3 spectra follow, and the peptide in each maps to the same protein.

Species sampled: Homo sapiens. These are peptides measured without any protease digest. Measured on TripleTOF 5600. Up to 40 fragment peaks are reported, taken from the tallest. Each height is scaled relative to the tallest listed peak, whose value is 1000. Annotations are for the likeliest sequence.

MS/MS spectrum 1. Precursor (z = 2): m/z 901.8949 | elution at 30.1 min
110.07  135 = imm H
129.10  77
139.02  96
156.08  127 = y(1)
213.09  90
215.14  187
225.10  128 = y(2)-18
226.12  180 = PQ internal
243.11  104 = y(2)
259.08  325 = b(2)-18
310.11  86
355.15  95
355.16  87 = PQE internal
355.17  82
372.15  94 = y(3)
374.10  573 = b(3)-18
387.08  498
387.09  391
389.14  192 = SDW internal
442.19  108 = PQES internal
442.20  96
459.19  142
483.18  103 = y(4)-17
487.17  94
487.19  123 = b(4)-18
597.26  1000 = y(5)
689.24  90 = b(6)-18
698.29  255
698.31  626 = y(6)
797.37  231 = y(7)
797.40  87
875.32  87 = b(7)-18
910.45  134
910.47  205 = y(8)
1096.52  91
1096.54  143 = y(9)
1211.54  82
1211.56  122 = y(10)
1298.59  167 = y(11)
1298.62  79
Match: EM[Oxidation]DLSDWLVTPQESH (very strong)

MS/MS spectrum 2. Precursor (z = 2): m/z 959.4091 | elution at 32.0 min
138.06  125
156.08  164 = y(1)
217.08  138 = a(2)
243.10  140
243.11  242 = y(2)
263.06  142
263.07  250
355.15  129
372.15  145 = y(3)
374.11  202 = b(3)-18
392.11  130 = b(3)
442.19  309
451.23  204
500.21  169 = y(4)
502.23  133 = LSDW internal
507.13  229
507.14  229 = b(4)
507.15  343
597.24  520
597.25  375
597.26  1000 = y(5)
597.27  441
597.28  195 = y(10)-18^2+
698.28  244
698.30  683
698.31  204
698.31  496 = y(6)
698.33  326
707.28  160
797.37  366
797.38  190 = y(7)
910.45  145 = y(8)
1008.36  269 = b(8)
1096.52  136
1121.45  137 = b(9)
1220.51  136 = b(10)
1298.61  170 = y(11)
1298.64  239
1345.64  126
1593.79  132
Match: DEM[Oxidation]DLSDWLVTPQESH (very strong)

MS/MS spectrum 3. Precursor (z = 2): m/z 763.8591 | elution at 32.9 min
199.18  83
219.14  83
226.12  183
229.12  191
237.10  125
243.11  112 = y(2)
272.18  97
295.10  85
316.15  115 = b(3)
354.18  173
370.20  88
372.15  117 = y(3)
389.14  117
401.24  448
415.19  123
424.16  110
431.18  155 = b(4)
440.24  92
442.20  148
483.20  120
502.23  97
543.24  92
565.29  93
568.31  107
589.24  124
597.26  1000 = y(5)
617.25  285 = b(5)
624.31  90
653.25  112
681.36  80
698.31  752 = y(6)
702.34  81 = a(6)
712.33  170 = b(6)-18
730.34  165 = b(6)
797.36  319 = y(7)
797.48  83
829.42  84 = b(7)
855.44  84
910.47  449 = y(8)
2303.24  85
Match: DLSDWLVTPQESH (very strong)

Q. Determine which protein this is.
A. Nuclear receptor coactivator 4 (NCOA4, Q13772).

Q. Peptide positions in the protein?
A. DEMDLSDWLVTPQESH (297-312), EMDLSDWLVTPQESH (298-312), DLSDWLVTPQESH (300-312).

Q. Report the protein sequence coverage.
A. The protein has 614 residues and they cover 16 of them (3%).